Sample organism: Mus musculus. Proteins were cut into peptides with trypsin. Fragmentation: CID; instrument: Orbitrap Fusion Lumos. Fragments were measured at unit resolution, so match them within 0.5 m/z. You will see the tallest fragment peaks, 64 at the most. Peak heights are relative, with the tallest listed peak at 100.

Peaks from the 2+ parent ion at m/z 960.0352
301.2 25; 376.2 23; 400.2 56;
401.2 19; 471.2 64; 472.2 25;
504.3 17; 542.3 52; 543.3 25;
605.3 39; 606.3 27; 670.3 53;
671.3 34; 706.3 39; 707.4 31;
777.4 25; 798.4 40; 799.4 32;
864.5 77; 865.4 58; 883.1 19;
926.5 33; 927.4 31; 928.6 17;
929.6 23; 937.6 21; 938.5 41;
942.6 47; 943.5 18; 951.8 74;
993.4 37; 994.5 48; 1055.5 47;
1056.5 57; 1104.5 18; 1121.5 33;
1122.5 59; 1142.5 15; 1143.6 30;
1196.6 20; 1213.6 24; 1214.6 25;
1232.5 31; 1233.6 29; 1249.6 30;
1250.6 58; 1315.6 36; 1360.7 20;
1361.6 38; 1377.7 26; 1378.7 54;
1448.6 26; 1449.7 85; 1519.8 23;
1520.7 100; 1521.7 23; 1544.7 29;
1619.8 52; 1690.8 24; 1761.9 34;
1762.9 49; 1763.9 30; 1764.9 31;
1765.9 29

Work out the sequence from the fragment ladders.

The uncharged mass of the precursor at m/z 960.0352 (2+) is 1918.056 Da.

The y-ion series, read from the C-terminus, with a start of 19.018 (water plus a proton):
y1 376.2: +357.2 = K(+229.16)
y2 504.3: +128.1 = Q
y3 605.3: +101.0 = T
y4 706.3: +101.0 = T
y5 777.4: +71.1 = A
y6 864.5: +87.1 = S
y7 993.4: +128.9 = E
y8 1121.5: +128.1 = Q
y9 1249.6: +128.1 = Q
y10 1377.7: +128.1 = Q
y11 1448.6: +70.9 = A
y12 1519.8: +71.2 = A
MH+ - last y ion: 399.3 = possibly A + V, or G + L/I, after taking off the terminal +229.16 (order not shown)

b series, N-terminal residue first, counted from a proton (1.007):
b1 301.2: +300.2 = A with the terminal +229.16
b2 400.2: +99.0 = V
b3 471.2: +71.0 = A
b4 542.3: +71.1 = A
b5 670.3: +128.0 = Q
b6 798.4: +128.1 = Q
b7 926.5: +128.1 = Q
b8 1055.5: +129.0 = E
b9 1142.5: +87.0 = S
b10 1213.6: +71.1 = A

The matched peptide is (+229.16)-AVAAQQQESATTQK(+229.16), calculated mass 1918.053 Da.

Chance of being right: 0.99
Fragment ions: b1 at 301.2, y1 at 376.2, b2 at 400.2, b2 13C at 401.2, b3 at 471.2, b3 13C at 472.2, y2 at 504.3, b4 at 542.3, b4 13C at 543.3, y3 at 605.3, b5 at 670.3, y4 at 706.3, y5 at 777.4, b6 at 798.4, y6 at 864.5, b7 at 926.5, y7 at 993.4, b8 at 1055.5, y8-NH3 at 1104.5, y8 at 1121.5, b9 at 1142.5, b10-NH3 at 1196.6, b10 at 1213.6, y9 at 1249.6, y10-NH3 at 1360.7, y10 at 1377.7, y11 at 1448.6, y12 at 1519.8